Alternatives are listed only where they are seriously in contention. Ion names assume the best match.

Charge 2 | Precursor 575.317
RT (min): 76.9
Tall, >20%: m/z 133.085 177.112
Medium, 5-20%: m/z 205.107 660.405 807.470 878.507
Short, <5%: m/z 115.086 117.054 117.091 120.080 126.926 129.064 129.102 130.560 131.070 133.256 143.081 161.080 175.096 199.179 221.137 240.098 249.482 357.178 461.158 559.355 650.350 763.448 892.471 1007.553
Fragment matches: {"y7": 807.47, "y8": 878.51, "y6": 660.41, "y9": 1007.55, "y5": 559.36, "b2": 143.08, "a2": 115.09, "immonium F": 120.08}
Match: AAEAFTTIGLR 99%
Elemental formula: C51H84N14O16
Matched intensity: 16%
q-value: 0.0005
Precursor neutral mass: 1148.619 Da
Order not fixed by the main ion series: T7-R11

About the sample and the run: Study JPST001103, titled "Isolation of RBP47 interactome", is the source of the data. Sampled organism(s): Arabidopsis thaliana. Sample details: material: leaf; extract: anti-GFP immunoprecipitate, on-bead tryptic digest. Protease used: trypsin. The peptides were measured on LTQ Orbitrap.